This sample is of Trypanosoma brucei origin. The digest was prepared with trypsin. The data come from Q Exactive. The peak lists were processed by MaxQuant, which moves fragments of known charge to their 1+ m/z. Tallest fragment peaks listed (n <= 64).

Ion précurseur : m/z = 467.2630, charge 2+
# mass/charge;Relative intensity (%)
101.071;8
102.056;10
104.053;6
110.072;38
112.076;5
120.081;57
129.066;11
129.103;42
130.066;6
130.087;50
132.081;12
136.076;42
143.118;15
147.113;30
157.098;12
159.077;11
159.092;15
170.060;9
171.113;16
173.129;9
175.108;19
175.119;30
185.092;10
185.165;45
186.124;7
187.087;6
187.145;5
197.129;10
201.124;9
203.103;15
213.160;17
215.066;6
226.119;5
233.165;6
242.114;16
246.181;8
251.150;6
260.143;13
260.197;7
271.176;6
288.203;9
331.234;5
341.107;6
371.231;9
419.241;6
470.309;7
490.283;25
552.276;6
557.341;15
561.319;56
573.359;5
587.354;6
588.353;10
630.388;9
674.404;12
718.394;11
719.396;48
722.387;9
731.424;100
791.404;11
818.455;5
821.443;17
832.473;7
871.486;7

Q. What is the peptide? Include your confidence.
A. TTGLAAMLR
Assignment confidence: 99%

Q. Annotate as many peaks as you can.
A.
- y7, 731.424
- y5, 561.319
- y1, 175.119
- y4, 490.283
- a2, 175.108
- b3-H2O, 242.114
- b2, 203.103
- y6, 674.404
- b2-H2O, 185.092
- y2, 288.203
- y8, 832.473
- y2-NH3, 271.176
- y3, 419.241
- immonium M, 104.053

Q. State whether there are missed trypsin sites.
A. Zero missed sites.

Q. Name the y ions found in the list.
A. y1, y2, y3, y4, y5, y6, y7 and y8.

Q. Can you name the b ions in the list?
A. b2.

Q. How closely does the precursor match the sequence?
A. From the calculated m/z, 467.2629, an error of +0.1 ppm follows.